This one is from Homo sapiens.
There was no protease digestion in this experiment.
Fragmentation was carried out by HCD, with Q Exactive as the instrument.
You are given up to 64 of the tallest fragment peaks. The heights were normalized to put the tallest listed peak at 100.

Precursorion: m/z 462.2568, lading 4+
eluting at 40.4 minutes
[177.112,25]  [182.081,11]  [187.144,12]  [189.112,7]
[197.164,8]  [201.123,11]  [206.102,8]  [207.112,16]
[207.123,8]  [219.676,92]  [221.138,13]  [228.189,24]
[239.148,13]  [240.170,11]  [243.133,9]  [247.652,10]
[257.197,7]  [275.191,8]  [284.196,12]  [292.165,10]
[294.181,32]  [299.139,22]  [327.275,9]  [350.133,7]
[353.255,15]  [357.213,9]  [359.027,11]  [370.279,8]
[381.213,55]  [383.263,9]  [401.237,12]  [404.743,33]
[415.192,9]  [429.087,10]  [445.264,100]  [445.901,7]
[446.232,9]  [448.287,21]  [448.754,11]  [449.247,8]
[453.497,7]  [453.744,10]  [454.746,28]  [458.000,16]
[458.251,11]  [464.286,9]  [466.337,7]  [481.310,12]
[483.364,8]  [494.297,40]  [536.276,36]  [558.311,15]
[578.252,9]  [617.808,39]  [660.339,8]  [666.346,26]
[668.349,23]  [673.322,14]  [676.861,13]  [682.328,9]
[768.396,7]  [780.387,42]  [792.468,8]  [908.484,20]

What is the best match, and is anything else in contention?
* KKLIEYYKNGDLSFK: 99%

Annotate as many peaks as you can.
- 381.21: y3+
- 780.39: y7+
- 494.30: y4+
- 617.81: y10++
- 536.28: y9++
- 294.18: y2+
- 454.75: y8++
- 666.35: y6+
- 668.35: b11-NH3++
- 908.48: y8+
- 458.00: precursor-NH3++++
- 353.26: b3-NH3+
- 673.32: y11-H2O++
- 676.86: b11++
- 458.25: precursor-NH3++++ iso1
- 201.12: internal LS
- 240.17: b2-NH3+
- 247.65: y4++
- 292.17: internal YK
- 682.33: y11++
- 243.13: internal IE
- 446.23: y8-NH3++
- 415.19: internal KNGD
- 370.28: b3+
- 483.36: b4+
- 257.20: b2+
- 466.34: b4-NH3+

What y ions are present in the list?
y2, y3, y4, y6, y7, y8, y9, y10 and y11.

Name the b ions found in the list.
b2, b3, b4 and b11.